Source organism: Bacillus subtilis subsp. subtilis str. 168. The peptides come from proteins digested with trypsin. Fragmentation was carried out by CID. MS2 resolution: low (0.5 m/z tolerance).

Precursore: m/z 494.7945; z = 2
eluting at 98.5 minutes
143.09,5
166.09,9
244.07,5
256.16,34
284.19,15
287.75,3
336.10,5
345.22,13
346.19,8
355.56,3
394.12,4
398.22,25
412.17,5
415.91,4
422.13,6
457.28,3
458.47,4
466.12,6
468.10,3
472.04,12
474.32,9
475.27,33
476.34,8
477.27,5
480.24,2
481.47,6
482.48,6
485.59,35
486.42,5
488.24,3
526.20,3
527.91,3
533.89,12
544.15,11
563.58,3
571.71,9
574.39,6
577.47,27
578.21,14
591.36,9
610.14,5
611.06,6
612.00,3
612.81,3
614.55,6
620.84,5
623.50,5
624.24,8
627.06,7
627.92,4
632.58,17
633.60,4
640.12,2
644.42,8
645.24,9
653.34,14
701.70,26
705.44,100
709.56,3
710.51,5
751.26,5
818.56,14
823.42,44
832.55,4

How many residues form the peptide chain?
Peptide length = 8 residues.

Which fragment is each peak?
y6 (705.44) | prec-H2O++ (485.59) | a2 (256.16) | y4-NH3 (475.27) | b3 (398.22) | b2 (284.19) | y7 (818.56) | y3 (345.22) | y5 (591.36) | y4-H2O (474.32) | y4-NH3 M+1 (476.34) | b5 (644.42) | y5-NH3 (574.39) | a1 (143.09) | b4-NH3 (480.24)

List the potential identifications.
* (cam)-ILNVFPTK | good, 85%
* something unlisted | speculative, 15%

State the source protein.
PTS system glucose-specific EIICBA component (ptsG, P20166), residues 597 to 604.

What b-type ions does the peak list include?
b2, b3 and b5.

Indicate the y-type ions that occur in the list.
y3, y5, y6 and y7.